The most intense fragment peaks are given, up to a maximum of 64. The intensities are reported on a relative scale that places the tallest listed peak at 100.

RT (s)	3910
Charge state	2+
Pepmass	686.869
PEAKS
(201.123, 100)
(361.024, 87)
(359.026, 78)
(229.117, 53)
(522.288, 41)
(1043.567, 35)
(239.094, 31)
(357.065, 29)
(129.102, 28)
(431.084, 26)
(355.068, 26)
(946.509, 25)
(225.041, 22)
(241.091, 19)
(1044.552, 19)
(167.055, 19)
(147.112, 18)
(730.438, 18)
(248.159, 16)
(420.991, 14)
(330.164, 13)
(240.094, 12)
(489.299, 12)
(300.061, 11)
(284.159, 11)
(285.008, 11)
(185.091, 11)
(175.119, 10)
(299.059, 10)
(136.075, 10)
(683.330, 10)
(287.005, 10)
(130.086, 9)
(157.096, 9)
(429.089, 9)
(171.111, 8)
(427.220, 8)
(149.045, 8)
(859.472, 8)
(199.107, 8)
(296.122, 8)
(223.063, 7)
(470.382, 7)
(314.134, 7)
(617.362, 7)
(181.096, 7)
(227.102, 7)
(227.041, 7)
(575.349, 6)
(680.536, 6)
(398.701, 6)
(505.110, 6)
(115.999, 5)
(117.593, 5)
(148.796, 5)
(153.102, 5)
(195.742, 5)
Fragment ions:
y1 +K	147.112
y2 +T	248.159
y4 +QL	489.299
y5 +Q	617.362
y6 +L	730.438
y7 +E	859.472
y8 +S	946.509
y9 +P	1043.567
y9(2+)	522.288
b2 +DL	229.117
b3 +T	330.164
b4 +P	427.220
y1-H2O	129.102
y1-NH3	130.086
a2	201.123
internal PSE-H2O	296.122
internal PSE	314.134
internal PSELQQ	683.330
Top candidate: DLTPSELQQLTK (prob. 99%)
Modifications: none; Chemical formula: C59H101N15O22; Theoretical neutral mass: 1371.7246 Da; Explained intensity: 41%; Bond coverage: 9 of 11; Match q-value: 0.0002; From protein: Uncharacterized protein (NITMOv2_1184, A0A0K2G9I3); Position in protein: 235-246; Order not fixed by the main ion series: D1-L2, Q9-L10

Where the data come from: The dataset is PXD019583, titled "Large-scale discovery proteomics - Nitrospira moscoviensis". Material from Nitrospira moscoviensis was analysed. Conditions of this sample: run type: fraction series; strain: M-1; genome: NZ_CP011801.1; material: cells; medium: NOB mineral salts medium with nitrite; setting: membrane bioreactor, steady state; extract: soluble protein fraction, high pH reversed-phase fractionated; fraction: high pH fraction 3. Digestion protease: trypsin. Measured on Q Exactive.